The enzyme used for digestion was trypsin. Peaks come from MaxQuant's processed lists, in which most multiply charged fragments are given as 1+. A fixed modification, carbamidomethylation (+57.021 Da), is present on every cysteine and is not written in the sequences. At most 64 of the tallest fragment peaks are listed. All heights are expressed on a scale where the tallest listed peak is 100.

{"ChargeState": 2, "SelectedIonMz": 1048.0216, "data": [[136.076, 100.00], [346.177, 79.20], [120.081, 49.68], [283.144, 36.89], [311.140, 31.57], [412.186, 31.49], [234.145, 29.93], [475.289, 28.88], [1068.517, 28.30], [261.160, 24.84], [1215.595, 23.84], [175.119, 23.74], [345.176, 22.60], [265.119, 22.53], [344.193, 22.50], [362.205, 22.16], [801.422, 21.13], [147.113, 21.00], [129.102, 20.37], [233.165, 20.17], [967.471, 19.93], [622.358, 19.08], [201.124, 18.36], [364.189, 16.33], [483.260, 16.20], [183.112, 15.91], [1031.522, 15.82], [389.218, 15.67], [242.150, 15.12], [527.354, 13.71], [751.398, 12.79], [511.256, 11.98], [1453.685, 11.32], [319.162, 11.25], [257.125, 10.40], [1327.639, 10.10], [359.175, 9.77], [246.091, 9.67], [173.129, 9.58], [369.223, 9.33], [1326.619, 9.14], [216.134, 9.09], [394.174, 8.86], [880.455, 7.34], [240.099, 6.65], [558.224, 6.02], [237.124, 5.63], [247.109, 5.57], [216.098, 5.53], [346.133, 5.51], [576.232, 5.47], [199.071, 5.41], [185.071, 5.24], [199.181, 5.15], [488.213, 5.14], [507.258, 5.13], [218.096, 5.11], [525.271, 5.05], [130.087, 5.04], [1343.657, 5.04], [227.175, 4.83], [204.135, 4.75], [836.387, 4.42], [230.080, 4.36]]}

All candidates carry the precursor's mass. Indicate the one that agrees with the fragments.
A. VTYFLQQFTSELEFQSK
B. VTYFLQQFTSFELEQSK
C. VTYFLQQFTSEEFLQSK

Option: C; peptide: VTYFLQQFTSEEFLQSK. Matching the b and y ions to the spectrum gives 12 for A, 11 for B and 14 for C.

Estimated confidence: confident, 99%
Explained peaks: imm Y at 136.08 | b3-H2O at 346.18 | imm F at 120.08 | internal-YF-CO at 283.14 | internal-YF at 311.14 | internal-TYF at 412.19 | y2 at 234.15 | y4 at 475.29 | y9 at 1068.52 | internal-FL at 261.16 | b10 at 1215.60 | y3-NH3 at 345.18 | internal-TY at 265.12 | y3-H2O at 344.19 | y3 at 362.21 | y1 at 147.11 | y1-H2O at 129.10 | internal-FL-CO at 233.17 | y8 at 967.47 | y5 at 622.36 | b2 at 201.12 | b3 at 364.19 | a4 at 483.26 | b2-H2O at 183.11 | internal-FLQ at 389.22 | internal-LQ at 242.15 | y6 at 751.40 | b4 at 511.26 | y12-H2O at 1453.69 | internal-QQ at 257.13 | b11-NH3 at 1327.64 | a2 at 173.13 | b11-H2O at 1326.62 | y2-H2O at 216.13 | internal-TYF-H2O at 394.17 | b7 at 880.46 | internal-TY-CO at 237.12 | internal-TY-H2O at 247.11 | internal-QS at 216.10 | internal-TYFL at 525.27 | y1-NH3 at 130.09 | y11 at 1343.66